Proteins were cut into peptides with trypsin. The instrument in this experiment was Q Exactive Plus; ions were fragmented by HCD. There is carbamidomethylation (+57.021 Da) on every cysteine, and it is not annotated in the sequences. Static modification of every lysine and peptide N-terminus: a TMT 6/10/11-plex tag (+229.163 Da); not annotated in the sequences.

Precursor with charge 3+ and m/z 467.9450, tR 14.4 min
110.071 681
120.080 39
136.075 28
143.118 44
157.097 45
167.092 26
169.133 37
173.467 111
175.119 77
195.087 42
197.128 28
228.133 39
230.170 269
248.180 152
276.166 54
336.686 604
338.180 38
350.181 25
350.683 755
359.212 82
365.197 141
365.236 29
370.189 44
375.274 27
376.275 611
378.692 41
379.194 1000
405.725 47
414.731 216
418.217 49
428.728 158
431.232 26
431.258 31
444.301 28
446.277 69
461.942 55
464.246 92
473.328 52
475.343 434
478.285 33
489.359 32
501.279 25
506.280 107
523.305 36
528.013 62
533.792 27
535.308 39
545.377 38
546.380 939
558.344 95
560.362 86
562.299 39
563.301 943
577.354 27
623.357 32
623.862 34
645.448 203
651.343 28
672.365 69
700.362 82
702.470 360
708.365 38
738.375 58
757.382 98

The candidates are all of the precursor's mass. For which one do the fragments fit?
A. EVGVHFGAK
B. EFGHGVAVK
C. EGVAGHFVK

Candidate B: EFGHGVAVK.

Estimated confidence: 99%
Peak annotations: imm. H at 110.071 | imm. F at 120.080 | int(GV) at 157.097 | int(GH-CO) at 167.092 | int(GH) at 195.087 | int(GVA) at 228.133 | cleaved tag at 230.170 | b4++ at 350.683 | b1 at 359.212 | b5-H2O++ at 370.189 | y1 at 376.275 | b5++ at 379.194 | b6++ at 428.728 | prec-H2O+++ at 461.942 | b7++ at 464.246 | y2 at 475.343 | a2 at 478.285 | b2 at 506.280 | a3 at 535.308 | y3 at 546.380 | b3 at 563.301 | y4 at 645.448 | a4 at 672.365 | b4 at 700.362 | y5 at 702.470 | b5 at 757.382